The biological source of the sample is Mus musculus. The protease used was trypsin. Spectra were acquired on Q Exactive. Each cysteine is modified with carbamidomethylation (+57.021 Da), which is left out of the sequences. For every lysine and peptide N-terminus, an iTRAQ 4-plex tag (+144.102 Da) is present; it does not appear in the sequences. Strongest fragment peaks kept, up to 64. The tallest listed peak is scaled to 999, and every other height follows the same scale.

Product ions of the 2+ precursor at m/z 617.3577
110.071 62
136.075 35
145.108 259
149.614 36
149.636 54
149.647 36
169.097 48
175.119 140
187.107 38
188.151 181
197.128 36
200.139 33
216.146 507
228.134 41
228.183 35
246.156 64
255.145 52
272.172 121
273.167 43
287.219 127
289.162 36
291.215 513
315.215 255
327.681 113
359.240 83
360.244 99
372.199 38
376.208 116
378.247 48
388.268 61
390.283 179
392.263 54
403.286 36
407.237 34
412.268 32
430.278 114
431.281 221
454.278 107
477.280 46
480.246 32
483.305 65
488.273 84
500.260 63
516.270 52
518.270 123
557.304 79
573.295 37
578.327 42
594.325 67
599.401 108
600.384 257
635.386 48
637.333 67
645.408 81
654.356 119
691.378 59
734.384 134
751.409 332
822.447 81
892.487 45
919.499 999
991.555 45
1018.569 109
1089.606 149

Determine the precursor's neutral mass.
That works out to 1232.701 Da: (m/z − 1.00728) × 2.

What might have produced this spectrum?
AVPAPPPTSPR
Confidence in the match: 0.99
Not ruled out: none close

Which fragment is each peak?
145.11 cleaved tag, 169.10 int. PA, 175.12 y1, 188.15 a1, 197.13 int. VP, 216.15 b1, 255.15 y2-NH3, 272.17 y2, 287.22 a2, 315.22 b2, 327.68 y6(2+), 376.21 y7(2+), 412.27 b3, 480.25 int. PPPTS, 483.31 b4, 557.30 y5, 637.33 y6-NH3, 654.36 y6, 734.38 y7-NH3, 751.41 y7, 822.45 y8, 919.50 y9, 1018.57 y10